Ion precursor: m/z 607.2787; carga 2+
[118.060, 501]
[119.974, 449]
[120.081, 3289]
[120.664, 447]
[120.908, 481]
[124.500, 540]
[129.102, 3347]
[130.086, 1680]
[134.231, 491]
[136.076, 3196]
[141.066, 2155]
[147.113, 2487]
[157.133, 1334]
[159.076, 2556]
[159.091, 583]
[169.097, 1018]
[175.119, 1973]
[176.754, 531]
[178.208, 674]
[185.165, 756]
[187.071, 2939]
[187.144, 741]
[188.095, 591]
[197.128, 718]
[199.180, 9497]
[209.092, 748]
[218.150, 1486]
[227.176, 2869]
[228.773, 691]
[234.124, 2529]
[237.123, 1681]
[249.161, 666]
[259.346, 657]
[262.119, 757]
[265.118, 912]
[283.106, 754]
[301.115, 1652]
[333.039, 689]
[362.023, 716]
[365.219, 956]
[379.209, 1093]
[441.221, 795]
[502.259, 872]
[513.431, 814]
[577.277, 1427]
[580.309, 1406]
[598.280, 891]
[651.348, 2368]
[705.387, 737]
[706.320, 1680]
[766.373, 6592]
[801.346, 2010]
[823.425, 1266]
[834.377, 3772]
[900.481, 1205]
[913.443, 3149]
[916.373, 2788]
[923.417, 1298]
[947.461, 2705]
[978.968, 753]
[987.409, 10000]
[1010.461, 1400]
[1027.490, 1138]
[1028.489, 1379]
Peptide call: GENFDANTFAK (prob. 0.99)
Monoisotopic mass: 1212.5411 Da
Error: +1.4 ppm
Explained intensity: 34%
Cleavages seen: 8 of 10
Precursor neutral mass: 1212.543 Da
Interpreted peaks:
120.081 → imm F
129.102 → y1-H2O
130.086 → y1-NH3
147.113 → y1
159.076 → a2
187.071 → b2
218.150 → y2
283.106 → b3-H2O
301.115 → b3
365.219 → y3
580.309 → y5
651.348 → y6
766.373 → y7
913.443 → y8
1010.461 → y9-NH3
1027.490 → y9
1028.489 → y9 iso1

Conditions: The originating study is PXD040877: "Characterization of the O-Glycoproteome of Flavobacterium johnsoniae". Organism: Flavobacterium johnsoniae UW101. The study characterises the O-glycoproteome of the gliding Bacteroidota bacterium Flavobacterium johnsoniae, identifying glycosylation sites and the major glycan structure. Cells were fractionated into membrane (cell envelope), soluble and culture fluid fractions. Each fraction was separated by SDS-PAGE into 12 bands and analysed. Sample conditions: strain: UW101; extract: SDS-PAGE gel bands, trypsin digest. The digestion used trypsin. Instrument of acquisition: Orbitrap Fusion Lumos.